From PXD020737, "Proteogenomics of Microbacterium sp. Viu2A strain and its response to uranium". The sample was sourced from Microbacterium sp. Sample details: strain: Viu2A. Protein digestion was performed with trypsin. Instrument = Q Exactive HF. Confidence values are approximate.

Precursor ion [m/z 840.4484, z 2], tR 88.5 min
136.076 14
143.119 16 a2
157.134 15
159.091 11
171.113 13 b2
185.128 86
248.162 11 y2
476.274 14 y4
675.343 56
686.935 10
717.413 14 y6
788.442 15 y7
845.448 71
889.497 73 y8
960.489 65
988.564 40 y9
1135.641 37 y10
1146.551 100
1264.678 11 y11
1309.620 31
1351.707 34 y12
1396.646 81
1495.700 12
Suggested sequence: VAGTSEFVTAIQLDTK
Reliability: high
Formula: C74H122N18O26 | Calculated mass: 1678.8778 Da | Precursor mass error: +2.7 ppm | Bonds covered: 10 of 15 | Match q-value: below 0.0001 | From protein: Polyribonucleotide nucleotidyltransferase (pnp, A0AAJ5SH08) | Protein positions: 540-555
Looks chimeric with: IAVSYWDGLGNETVR, charge 2, m/z 840.42; its peaks: b2 (185.128), y6 (675.343), y8 (845.448), y10 (1146.551), y11 (1309.620), y12 (1396.646)